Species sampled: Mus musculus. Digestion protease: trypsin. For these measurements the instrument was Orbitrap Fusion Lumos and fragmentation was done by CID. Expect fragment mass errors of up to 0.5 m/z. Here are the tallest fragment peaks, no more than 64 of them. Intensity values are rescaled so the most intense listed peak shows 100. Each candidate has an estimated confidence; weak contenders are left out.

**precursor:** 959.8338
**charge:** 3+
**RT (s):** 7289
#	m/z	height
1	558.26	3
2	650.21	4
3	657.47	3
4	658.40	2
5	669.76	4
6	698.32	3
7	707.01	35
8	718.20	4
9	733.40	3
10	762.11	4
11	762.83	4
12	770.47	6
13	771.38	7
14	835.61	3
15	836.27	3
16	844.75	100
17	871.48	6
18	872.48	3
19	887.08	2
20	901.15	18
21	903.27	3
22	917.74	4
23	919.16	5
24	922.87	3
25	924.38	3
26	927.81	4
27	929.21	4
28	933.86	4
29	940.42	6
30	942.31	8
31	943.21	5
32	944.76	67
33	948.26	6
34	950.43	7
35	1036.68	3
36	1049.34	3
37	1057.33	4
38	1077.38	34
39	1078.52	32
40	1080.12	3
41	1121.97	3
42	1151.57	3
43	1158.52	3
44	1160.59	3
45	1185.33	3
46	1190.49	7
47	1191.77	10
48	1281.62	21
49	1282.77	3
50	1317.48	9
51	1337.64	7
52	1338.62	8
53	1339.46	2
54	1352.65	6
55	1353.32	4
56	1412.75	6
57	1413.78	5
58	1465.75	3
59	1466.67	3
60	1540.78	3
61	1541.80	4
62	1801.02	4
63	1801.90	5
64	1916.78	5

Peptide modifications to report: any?
Yes, it carries a TMT 6/10/11-plex tag on the N-terminus and carbamidomethylation on C19.

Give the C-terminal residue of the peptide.
The residue is arginine (R).

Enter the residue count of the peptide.
24 residues in total.

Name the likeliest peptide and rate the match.
[+229.1629]-VGAAELTADQNLQFIDPFC[+57.0215]QIAAR
Match confidence: confident, 99%

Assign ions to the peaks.
y5	558.26
y9	1077.38
y10	1190.49
y11	1337.64
y12	1465.75
y12²⁺	733.40
b5	657.47
b6	770.47
b7	871.48
b12	1412.75
b12²⁺	707.01
b13	1540.78
b14²⁺	844.75
b15	1801.02
b15²⁺	901.15
b19²⁺	1160.59
b19-H2O²⁺	1151.57
b11-H2O or b21²⁺	1281.62
b7+i	872.48
b12+i	1413.78
b15+i	1801.90

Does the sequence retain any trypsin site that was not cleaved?
None.

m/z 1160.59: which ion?
At m/z 1160.59 the ion is b19²⁺, which denotes the first 19 residues (VGAAELTADQNLQFIDPFC), charge 2+.

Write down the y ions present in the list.
y5, y9, y10, y11 and y12.